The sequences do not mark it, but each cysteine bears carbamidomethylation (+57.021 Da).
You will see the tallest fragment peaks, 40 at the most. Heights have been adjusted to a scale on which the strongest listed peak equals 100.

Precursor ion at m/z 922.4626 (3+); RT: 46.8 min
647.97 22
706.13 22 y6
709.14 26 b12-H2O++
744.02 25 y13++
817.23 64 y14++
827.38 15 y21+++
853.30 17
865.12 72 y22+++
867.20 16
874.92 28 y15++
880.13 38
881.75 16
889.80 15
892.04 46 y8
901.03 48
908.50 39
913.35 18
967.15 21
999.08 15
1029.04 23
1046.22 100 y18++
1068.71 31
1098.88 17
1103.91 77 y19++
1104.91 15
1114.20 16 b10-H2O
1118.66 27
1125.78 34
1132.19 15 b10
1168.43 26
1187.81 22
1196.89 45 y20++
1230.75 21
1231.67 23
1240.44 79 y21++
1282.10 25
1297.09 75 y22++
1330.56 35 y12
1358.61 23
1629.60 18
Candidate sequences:
1) TALSWDNQTDFRPLVEADEVIM[+15.9949]AK [0.90]
Modified residues: oxidation on M22 | Calculated monoisotopic mass: 2764.3378 Da | Precursor mass error: +10.2 ppm | Explained intensity: 57% | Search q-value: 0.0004 | Taxon: Trichococcus patagoniensis | Stretches of unproven order: T1-A2, N7-T9, P13-E16, A17-D18, E19-K24

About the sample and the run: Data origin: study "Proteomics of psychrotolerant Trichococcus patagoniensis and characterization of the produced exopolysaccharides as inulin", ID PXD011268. The analysed material came from Trichococcus patagoniensis. Recorded for this sample: strain: DSM 18806T; material: cells; treatment: growth at 0 °C; extract: French press lysate, in-gel tryptic digest; fraction: gel slice c. The digest was prepared with trypsin. Tandem mass spectra were obtained on LTQ Orbitrap by means of CID fragmentation. Fragment masses are of low resolution, good to about 0.5 m/z.